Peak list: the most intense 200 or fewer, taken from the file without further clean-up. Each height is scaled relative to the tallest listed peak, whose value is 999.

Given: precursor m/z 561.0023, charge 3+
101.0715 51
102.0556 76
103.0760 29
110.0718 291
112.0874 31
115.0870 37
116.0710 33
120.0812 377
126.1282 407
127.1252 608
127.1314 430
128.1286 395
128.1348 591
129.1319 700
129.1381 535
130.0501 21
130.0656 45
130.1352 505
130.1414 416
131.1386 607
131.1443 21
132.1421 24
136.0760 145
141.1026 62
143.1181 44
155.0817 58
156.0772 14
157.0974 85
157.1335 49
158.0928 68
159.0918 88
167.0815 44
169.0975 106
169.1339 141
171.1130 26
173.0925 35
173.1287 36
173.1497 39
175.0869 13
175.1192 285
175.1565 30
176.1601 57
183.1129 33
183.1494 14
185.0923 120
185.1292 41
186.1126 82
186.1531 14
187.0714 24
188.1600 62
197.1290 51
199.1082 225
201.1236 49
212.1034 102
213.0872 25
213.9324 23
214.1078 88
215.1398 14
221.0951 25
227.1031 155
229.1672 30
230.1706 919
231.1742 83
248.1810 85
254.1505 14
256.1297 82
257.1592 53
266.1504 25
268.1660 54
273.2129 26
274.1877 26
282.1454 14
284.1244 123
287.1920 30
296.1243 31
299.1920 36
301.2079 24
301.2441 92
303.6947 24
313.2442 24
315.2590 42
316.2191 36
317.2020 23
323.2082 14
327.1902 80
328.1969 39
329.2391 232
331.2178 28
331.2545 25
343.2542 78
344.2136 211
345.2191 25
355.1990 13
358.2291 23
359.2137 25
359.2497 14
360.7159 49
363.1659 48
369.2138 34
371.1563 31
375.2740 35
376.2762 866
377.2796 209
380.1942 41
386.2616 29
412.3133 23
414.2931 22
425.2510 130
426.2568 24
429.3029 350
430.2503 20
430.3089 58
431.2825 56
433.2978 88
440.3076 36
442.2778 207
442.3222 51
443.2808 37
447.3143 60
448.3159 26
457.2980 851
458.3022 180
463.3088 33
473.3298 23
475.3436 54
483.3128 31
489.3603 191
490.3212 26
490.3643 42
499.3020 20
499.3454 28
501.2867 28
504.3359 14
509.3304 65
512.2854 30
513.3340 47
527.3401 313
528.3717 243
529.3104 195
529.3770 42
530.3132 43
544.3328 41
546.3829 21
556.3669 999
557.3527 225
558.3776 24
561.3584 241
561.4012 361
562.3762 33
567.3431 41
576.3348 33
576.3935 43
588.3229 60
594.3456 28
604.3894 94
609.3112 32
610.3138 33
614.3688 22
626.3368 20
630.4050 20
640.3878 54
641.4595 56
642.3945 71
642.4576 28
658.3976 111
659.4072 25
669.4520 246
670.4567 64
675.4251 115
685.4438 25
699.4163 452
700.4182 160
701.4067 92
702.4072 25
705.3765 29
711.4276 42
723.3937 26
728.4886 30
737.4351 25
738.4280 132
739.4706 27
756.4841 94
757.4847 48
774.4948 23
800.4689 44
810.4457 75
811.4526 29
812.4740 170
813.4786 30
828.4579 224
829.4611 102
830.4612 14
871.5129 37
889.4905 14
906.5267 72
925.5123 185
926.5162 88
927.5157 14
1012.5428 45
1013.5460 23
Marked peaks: 175.1192 y1, 274.1877 y2, 442.2778 y4, 529.3104 y5, 642.3945 y6, 699.4163 y7, 828.4579 y8, 925.5123 y9, 1012.5428 y10, 287.1920 b1, 344.2136 b2, 457.2980 b3, 556.3669 b4, 669.4520 b5, 756.4841 b6, 158.0928 y1-NH3, 257.1592 y2-NH3, 425.2510 y4-NH3, 512.2854 y5-NH3, 810.4457 y8-H2O, 316.2191 a2, 429.3029 a3, 528.3717 a4, 641.4595 a5, 728.4886 a6, 256.1297 internal SPA, 268.1660 internal PAV, 284.1244 internal PEG, 355.1990 internal GLSP, 369.2138 internal LSPA, 371.1563 internal SPEG, 102.0556 immonium E, 112.0874 immonium R-NH3, 230.1706 whole tag, 126.1282 reporter, 127.1252 reporter, 127.1314 reporter, 128.1286 reporter, 128.1348 reporter, 129.1319 reporter, 129.1381 reporter, 130.1352 reporter, 130.1414 reporter, 131.1386 reporter, 131.1443 reporter, 132.1421 reporter isotope, 231.1742 whole tag isotope, 345.2191 b2 isotope, 426.2568 y4-NH3 isotope, 430.3089 a3 isotope, 443.2808 y4 isotope, 458.3022 b3 isotope, 529.3770 a4 isotope, 530.3132 y5 isotope, 642.4576 a5 isotope, 670.4567 b5 isotope, 700.4182 y7 isotope, 757.4847 b6 isotope, 811.4526 y8-H2O isotope, 829.4611 y8 isotope, 830.4612 y8 2nd isotope, 926.5162 y9 isotope, 927.5157 y9 2nd isotope, 1013.5460 y10 isotope
Proposed peptides:
#1 (+229.16)-GGLVISPEGLSPAVR, high
Molecular formula: C72[13C]4H130N19[15N]O22
Calculated mass: 1679.9773 Da
Share of listed intensity explained: 58%

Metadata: The sample was obtained from Mus musculus. Experimental condition: material: skeletal muscle. Digestion: trypsin. These spectra were measured on Q Exactive HF.